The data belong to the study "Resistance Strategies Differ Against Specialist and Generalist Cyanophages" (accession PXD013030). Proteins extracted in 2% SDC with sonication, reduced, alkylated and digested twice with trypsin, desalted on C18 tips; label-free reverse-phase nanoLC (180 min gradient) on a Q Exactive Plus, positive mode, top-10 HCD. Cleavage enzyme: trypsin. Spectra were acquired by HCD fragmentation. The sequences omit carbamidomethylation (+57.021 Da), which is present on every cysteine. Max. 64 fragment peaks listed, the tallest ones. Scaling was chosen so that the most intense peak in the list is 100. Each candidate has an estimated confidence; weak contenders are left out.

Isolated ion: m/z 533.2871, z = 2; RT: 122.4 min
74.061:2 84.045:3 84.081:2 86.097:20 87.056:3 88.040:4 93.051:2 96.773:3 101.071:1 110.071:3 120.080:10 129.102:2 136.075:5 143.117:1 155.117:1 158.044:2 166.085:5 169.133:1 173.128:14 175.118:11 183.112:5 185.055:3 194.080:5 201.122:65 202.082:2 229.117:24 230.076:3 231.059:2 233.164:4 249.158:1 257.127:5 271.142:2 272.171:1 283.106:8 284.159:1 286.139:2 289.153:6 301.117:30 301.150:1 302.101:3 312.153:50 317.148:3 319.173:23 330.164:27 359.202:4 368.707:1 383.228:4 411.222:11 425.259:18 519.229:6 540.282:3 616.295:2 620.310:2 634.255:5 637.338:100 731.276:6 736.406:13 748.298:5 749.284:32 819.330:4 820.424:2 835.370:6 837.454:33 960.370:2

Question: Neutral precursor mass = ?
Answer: 1064.560 Da. Working: subtract the proton mass 1.00728 from the m/z, then multiply by 2.

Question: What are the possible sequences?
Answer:
#1 DITVPDIHR | high, 99%

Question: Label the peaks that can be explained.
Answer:
175.118: y1
425.259: y3
540.282: y4
637.338: y5
319.173: y5^2+
736.406: y6
368.707: y6^2+
837.454: y7
229.117: b2
330.164: b3
620.310: y5-17
820.424: y7-17
312.153: b3-18
411.222: b4-18
88.040: a1
201.122: a2
74.061: imm. T
86.097: imm. L/I
110.071: imm. H

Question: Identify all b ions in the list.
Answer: b2 and b3.